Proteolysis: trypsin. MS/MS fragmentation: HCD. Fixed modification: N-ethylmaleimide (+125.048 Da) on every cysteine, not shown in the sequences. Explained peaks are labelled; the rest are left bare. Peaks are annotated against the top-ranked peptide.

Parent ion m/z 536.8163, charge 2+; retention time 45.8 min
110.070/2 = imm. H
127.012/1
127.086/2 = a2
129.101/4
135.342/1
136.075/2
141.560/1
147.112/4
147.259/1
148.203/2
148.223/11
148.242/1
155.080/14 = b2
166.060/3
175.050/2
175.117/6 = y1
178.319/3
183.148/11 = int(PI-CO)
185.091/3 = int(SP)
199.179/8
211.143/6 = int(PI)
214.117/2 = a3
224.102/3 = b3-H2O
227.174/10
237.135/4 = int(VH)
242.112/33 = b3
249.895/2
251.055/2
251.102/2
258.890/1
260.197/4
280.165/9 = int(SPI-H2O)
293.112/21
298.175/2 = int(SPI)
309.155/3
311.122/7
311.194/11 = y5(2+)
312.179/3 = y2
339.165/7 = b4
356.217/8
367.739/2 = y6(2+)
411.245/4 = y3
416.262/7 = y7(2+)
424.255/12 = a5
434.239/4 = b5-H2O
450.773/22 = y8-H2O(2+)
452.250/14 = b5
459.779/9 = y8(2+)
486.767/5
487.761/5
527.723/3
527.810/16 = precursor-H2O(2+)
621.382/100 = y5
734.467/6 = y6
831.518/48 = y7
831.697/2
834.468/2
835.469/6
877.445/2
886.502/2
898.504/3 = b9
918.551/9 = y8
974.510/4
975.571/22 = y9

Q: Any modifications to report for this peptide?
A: No, nothing to report.

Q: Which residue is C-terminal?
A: R = arginine.

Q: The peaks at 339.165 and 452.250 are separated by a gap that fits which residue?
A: Here the gap is 113.085, a match for leucine or isoleucine (L/I) with its residue mass of 113.084.

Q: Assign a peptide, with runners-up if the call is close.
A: PGSPIPIVHR, confident, 99%

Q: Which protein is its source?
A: Signal peptidase complex catalytic subunit SEC11 (RHTO0S_09e04280g, A0A061B3N9, Rhodotorula toruloides), residues 87 to 96 (not unique: other genes encoding it, 2).

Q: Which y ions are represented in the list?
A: y1, y2, y3, y5, y6, y7, y8 and y9.

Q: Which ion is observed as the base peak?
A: Identity of m/z 621.382: y5 - the last 5 residues (PIVHR), charge 1+.

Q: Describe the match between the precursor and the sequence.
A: m/z (calc) = 536.8167; error = -0.8 ppm.